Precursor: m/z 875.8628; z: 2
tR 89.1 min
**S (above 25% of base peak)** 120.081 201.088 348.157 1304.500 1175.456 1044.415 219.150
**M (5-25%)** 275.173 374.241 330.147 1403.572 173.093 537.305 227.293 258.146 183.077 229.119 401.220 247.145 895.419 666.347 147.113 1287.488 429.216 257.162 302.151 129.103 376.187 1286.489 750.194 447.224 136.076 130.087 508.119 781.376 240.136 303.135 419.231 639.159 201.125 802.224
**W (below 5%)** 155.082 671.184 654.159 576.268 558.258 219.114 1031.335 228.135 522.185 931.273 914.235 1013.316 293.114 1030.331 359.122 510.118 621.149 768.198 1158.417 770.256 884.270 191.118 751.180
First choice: EAFVEMC(+45.99)NDEYVQK [99%]
Precursor error: +3.5 ppm
Share of listed intensity explained: 86%
Bonds covered: 12 of 13
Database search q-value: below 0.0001
Species: Arabidopsis thaliana
Precursor neutral mass: 1749.711 Da
Residues whose order the peaks leave open: E1-A2
Explained peaks: 120.081 = F immonium, 129.103 = y1-H2O+, 130.087 = y1-NH3+, 136.076 = Y immonium, 147.113 = y1+, 173.093 = a2+, 183.077 = b2-H2O+, 191.118 = internal AF-CO, 201.088 = b2+, 201.125 = internal VE-CO, 219.114 = internal AF, 219.150 = internal FV-CO, 228.135 = internal VQ, 229.119 = internal VE, 247.145 = internal FV, 257.162 = y2-H2O+, 258.146 = y2-NH3+, 275.173 = y2+, 293.114 = internal EY, 330.147 = b3-H2O+, 348.157 = b3+, 359.122 = internal NDE, 374.241 = y3+, 376.187 = internal FVE, 419.231 = a4+, 429.216 = b4-H2O+, 447.224 = b4+, 508.119 = internal C(+45.99)NDE, 510.118 = internal MC(+45.99)ND, 522.185 = internal NDEY, 537.305 = y4+, 558.258 = b5-H2O+, 576.268 = b5+, 666.347 = y5+, 781.376 = y6+, 895.419 = y7+, 1044.415 = y8+, 1175.456 = y9+, 1286.489 = y10-H2O+, 1287.488 = y10-H2O+ iso1, 1304.500 = y10+, 1403.572 = y11+

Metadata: The sample under study is from Arabidopsis thaliana. Recorded for this sample: strain: Col-0; material: seedlings, 7-day-old; extract: streptavidin pull-down of biotinylated proteins, on-bead trypsin digest. Protease for the digest: trypsin. Data were collected with HCD fragmentation on Orbitrap Exploris 480.